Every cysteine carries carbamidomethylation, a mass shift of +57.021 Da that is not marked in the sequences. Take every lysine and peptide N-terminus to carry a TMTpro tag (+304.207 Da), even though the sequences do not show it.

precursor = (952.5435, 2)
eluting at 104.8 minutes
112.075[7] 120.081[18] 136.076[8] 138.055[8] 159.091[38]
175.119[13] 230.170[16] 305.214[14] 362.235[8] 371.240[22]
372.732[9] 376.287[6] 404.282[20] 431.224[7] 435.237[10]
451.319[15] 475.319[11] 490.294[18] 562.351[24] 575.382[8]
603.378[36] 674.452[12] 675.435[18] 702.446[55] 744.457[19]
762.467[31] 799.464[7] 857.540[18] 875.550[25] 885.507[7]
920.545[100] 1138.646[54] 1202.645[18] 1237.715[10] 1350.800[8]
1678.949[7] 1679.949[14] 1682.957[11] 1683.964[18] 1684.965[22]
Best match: GQLVPLETVLDM[+15.9949]LR
Assignment confidence: 0.90
Chemical formula: C78[13C]7H147N19[15N]2O25S
Theoretical neutral mass: 1903.0773 Da
Explained intensity: 51%
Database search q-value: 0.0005
Protein's organism: Homo sapiens
Neutral mass: 1903.072 Da
Residues the ladder does not order: P5-D11, M12-L13
Peak annotations:
175.119: y1
435.237: y3
1202.645: y10
362.235: b1
490.294: b2
603.378: b3
702.446: b4
371.240: y3-CH4SO
799.464: y7-CH4SO
1138.646: y10-CH4SO
1237.715: y11-CH4SO
1350.800: y12-CH4SO
575.382: a3
674.452: a4
920.545: p-CH4SO^2+
305.214: intact tag

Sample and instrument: organism=Homo sapiens. Protease: trypsin. Mass spectrometer: Orbitrap Exploris 480. Fragmentation method: HCD.